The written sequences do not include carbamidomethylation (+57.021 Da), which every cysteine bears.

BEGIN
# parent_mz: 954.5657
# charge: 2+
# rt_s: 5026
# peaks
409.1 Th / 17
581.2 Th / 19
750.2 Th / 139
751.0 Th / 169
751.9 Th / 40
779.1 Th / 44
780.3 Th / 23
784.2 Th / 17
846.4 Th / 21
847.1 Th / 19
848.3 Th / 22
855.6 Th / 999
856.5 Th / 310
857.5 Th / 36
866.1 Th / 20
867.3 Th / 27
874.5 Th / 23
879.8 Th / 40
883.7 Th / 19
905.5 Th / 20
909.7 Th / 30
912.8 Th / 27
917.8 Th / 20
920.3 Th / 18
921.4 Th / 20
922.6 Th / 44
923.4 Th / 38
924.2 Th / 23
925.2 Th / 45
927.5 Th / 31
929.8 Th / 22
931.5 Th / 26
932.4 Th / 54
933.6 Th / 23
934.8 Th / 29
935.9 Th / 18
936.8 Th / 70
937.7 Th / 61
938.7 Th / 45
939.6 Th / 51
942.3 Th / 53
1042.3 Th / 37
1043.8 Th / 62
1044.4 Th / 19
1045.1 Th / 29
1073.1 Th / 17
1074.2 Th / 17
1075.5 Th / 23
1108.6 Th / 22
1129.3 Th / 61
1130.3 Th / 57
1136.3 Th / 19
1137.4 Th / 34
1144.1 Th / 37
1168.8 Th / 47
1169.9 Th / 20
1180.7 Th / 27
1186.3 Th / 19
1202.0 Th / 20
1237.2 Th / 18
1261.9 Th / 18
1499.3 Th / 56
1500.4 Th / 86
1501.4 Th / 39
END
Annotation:
y10	1042.3
y11 +S	1129.3
y15 2+	750.2
y17 2+ +PL	855.6
b8	779.1
y9-H2O	927.5
b9-H2O	848.3
a8	751.0
b8 iso1	780.3
Possible sequences:
1) VVPLPSSVSPIIAASVMLK | 0.85
Mods: none; Molecular formula: C88H154N20O24S; Calculated monoisotopic mass: 1907.1166 Da; Matched intensity: 43%; Bonds covered: 4 of 18; Precursor neutral mass: 1907.117 Da; Stretches of unproven order: P3-L4, P5-V8, P10-K19

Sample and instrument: Digestion of the proteins employed trypsin. Precursor fragmentation: CID. MS2 resolution: low (0.5 m/z tolerance).